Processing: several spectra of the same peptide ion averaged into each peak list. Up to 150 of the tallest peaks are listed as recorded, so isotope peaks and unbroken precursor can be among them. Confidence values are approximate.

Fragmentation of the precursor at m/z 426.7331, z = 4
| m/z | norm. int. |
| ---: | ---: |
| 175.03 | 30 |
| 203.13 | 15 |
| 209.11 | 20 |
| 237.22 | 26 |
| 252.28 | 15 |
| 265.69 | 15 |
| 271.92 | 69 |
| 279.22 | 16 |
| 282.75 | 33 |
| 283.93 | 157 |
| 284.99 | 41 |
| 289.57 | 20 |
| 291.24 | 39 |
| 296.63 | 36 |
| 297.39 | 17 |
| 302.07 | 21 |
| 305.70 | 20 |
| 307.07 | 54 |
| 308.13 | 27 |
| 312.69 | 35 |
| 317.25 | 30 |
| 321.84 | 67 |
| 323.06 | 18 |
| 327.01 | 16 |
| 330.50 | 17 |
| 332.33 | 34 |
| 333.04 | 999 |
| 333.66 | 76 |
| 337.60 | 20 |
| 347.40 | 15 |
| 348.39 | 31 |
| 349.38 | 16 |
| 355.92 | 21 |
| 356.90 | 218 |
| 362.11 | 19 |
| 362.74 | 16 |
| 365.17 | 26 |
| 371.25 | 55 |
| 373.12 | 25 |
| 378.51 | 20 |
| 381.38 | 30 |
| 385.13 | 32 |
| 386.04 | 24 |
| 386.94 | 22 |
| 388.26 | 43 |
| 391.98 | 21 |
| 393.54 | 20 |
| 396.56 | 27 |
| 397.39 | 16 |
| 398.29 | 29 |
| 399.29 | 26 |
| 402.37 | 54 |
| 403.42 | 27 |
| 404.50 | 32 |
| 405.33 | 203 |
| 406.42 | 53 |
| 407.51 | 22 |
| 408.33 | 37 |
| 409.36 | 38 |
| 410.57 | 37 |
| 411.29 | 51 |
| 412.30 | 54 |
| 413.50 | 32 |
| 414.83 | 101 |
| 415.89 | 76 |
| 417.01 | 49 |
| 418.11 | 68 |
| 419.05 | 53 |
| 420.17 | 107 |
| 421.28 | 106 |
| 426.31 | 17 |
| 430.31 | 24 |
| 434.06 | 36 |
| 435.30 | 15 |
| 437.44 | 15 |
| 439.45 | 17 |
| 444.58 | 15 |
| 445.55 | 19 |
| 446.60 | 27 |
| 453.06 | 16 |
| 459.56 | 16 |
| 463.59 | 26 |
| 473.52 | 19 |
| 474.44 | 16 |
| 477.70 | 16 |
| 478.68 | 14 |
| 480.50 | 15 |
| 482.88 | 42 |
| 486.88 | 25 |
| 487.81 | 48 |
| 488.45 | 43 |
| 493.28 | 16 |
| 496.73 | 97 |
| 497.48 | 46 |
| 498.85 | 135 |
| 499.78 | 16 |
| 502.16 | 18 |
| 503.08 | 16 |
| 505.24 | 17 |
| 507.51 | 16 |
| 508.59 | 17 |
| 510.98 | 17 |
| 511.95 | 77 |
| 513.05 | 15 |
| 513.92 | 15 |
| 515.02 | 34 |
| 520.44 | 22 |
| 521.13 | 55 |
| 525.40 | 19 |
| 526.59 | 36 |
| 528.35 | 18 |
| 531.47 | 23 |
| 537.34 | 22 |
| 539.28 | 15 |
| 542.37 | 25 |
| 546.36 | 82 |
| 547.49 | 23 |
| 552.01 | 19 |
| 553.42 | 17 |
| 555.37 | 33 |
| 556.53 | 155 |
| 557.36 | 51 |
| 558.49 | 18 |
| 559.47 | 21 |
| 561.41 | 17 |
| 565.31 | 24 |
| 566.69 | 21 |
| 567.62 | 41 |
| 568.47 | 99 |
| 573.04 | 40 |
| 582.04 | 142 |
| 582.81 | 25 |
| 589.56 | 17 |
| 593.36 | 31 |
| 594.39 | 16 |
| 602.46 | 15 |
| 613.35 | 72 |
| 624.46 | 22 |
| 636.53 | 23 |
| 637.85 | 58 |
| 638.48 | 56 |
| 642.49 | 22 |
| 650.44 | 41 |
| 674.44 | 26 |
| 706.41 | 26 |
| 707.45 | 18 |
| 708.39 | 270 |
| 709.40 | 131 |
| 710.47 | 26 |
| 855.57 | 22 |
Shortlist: {"(+144.10)-TALYDFHVAHGGK(+144.10)": "99%"}
PTMs: an iTRAQ 4-plex tag on the N-terminus and an iTRAQ 4-plex tag on K13 | Elemental formula: C73[13C]6H118N20[15N]2O20 | Calculated mass: 1702.9035 Da | Intensity explained: 42% | Cleavages seen: 10 of 12 | Protein match: Aminomethyltransferase, mitochondrial (GDCST, O65396) | Location: 39-51 | Species: Arabidopsis thaliana
Assignments:
y(7)(3+): 283.93
y(1): 291.24
b(2): 317.25
y(8)(3+): 333.04
y(6)(2+): 356.90
y(3): 405.33
y(3) M+1: 406.42
b(3): 430.31
b(7)(2+): 496.73
y(8)(2+): 498.85
y(4): 542.37
b(8)(2+): 546.36
y(9)(2+): 556.53
b(9)(2+): 582.04
b(4): 593.36
b(4) M+1: 594.39
y(5): 613.35
b(5): 708.39
b(5) M+1: 709.40

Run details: The origin of the sample is Arabidopsis thaliana. Fragmentation = CID. The fragment scans are low resolution (about ±0.5 m/z).